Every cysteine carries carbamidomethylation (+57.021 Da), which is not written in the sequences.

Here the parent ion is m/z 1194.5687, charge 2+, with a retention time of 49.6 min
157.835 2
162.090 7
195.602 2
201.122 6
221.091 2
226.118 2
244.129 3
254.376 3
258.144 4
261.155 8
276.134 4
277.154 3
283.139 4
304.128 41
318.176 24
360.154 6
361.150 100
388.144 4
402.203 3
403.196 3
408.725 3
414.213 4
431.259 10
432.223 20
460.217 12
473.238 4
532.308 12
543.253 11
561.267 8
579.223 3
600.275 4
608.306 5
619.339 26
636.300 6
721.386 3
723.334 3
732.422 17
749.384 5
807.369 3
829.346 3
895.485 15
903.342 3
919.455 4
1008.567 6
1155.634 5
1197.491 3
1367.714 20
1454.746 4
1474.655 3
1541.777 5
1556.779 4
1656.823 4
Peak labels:
ion	m/z
y2	261.155
y3	318.176
y4	431.259
y5	532.308
y6	619.339
y7	732.422
y8	895.485
y9	1008.567
y10	1155.634
y12	1367.714
y13	1454.746
y14	1541.777
b3	304.128
b4	361.150
b5	460.217
b6	561.267
y2-NH3	244.129
b6-H2O	543.253
b7-H2O	600.275
b9-H2O	829.346
a3	276.134
a5	432.223
internal VT	201.122
internal GY	221.091
internal GVT	258.144
internal LY	277.154
internal PDF	360.154
internal TGND	388.144
internal PDFL	473.238
internal PDFLY	636.300
internal PDFLYL	749.384
Sequence: [Delta:H(2)C(2)]-GGYGVTGNDSSPDFLYLSTIGNK - 90%
PTMs: an acetaldehyde adduct on the N-terminus; Precursor error: -2.2 ppm; Bonds covered: 16 of 22; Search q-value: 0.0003; Protein match: SusC-like TonB-dependent receptor (Fjoh_1560, A5FJN2); Protein positions: 655-677

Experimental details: The analysed material came from Flavobacterium johnsoniae UW101. Proteolysis: trypsin. For these measurements the instrument was Orbitrap Fusion Lumos.